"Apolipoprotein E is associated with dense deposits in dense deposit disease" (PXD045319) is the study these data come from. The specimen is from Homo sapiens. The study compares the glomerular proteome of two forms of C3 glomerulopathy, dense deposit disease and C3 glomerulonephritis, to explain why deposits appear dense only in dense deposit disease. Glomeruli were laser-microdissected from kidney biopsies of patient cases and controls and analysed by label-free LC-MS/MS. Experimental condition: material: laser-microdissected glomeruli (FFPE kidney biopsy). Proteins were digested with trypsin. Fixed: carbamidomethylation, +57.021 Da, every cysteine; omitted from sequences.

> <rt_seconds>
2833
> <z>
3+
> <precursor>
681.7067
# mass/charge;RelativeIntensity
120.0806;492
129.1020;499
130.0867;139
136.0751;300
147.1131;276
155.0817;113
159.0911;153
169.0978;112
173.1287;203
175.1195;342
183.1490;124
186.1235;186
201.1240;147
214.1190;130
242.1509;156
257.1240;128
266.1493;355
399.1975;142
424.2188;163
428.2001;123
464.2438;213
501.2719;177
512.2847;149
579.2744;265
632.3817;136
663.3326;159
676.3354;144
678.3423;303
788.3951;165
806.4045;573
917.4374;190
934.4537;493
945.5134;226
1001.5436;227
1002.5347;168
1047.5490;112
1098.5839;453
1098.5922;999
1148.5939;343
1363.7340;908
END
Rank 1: AGAQALPAPPAPPGSQPFLQK, probability 0.90
Matched intensity: 45%; Organism: Homo sapiens; Precursor neutral mass: 2042.098 Da
Annotation: 120.0806 Imm-F; 129.1020 y1-H2O; 130.0867 y1-NH3; 147.1131 y1; 257.1240 internal GAQ; 266.1493 internal PAP; 399.1975 b5; 501.2719 y9++; 512.2847 b6; 632.3817 y5; 945.5134 b11; 1001.5436 y9; 1098.5922 y10; 1363.7340 y13